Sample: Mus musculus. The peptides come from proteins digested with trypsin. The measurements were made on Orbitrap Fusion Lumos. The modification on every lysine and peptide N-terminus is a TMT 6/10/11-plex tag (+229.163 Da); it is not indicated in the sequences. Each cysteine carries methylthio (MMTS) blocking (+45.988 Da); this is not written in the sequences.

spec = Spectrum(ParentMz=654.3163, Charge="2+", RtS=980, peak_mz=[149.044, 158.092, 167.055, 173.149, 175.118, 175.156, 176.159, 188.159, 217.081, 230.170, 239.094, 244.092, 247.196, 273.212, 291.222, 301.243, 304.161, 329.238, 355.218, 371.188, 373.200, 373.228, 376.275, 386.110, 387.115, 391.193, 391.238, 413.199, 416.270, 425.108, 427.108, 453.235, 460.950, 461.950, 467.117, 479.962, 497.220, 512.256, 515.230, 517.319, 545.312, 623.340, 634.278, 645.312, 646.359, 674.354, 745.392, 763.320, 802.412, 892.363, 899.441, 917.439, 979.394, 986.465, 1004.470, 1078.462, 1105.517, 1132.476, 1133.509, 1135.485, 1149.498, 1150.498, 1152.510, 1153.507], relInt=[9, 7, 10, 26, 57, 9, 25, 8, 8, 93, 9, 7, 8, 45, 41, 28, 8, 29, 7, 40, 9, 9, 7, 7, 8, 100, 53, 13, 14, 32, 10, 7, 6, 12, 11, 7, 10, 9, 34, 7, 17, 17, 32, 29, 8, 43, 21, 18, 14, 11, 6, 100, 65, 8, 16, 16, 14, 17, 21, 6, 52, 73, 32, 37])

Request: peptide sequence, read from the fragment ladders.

Precursor: m/z 654.3163; charge: 2+; neutral mass: 1306.618 Da.

y series read C-terminus first; origin at water plus a proton (19.018):
y1 175.118: +156.100 = R
y2 304.161: +129.043 = E
y3 391.193: +87.032 = S
y(n) 634.278: +243.085 = a mass that would fit D + Q, or E + N, or G + W
y(n) 763.320: +129.042 = E
y(n) 892.363: +129.043 = E
y(n) 979.394: +87.031 = S
How far from the last y ion to MH+? 328.23 = V with the terminal +229.16

b ions, from the N-terminus, starting at a proton (1.007):
b1 329.238: +328.231 = V with the terminal +229.16
b2 416.270: +87.032 = S
b3 545.312: +129.042 = E
b4 674.354: +129.042 = E
b5 745.392: +71.038 = A
b6 802.412: +57.020 = G
b7 917.439: +115.027 = D
b8 1004.470: +87.031 = S
b9 1133.509: +129.039 = E
From: last b ion; to: whole peptide (MH+ - H2O); difference: 156.11 = R

Result: VSEEAGDSER, 1306.620 Da (calculated).

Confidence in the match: confident
Peak labels:
- 175.118: y1 +R
- 304.161: y2 +E
- 391.193: y3 +S
- 634.278: y6 +AGD
- 763.320: y7 +E
- 892.363: y8 +E
- 979.394: y9 +S
- 329.238: b1 +V
- 416.270: b2 +S
- 545.312: b3 +E
- 674.354: b4 +E
- 745.392: b5 +A
- 802.412: b6 +G
- 917.439: b7 +D
- 1004.470: b8 +S
- 1133.509: b9 +E
- 158.092: y1-NH3
- 986.465: b8-H2O
- 301.243: a1
- 517.319: a3
- 646.359: a4
- 1105.517: a9
- 645.312: precursor-H2O++
- 217.081: internal-SE
- 244.092: internal-AGD
- 230.170: whole tag